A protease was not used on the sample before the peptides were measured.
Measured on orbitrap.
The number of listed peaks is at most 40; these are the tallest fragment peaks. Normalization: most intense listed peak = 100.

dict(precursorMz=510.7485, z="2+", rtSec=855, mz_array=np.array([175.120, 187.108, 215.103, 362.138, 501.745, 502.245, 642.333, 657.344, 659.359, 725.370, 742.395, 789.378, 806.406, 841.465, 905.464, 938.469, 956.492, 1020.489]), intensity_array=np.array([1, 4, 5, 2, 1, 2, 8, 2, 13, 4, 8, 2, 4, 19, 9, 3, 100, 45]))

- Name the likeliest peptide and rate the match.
    DVM[+15.9949]PSGRSR 0.99

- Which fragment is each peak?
  - y1+, 175.120
- a2+, 187.108
- b2+, 215.103
- b3+, 362.138
- prec-H2O++, 501.745
- prec-H2O++ 13C, 502.245
- y6-NH3+, 642.333
- y6+, 659.359
- y7-CH4SO+, 742.395
- y8-CH4SO+, 841.465
- y8+, 905.464
- prec+, 1020.489

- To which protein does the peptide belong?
  Pumilio homolog 1 (PUM1, Q14671), residues 823 to 831.

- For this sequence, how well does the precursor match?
  The calculated value is m/z 510.7482, and the resulting error is +0.6 ppm.

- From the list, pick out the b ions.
  b2 and b3.

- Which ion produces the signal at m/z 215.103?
  m/z 215.103 is b2+: the first 2 residues (DV), charge 1+.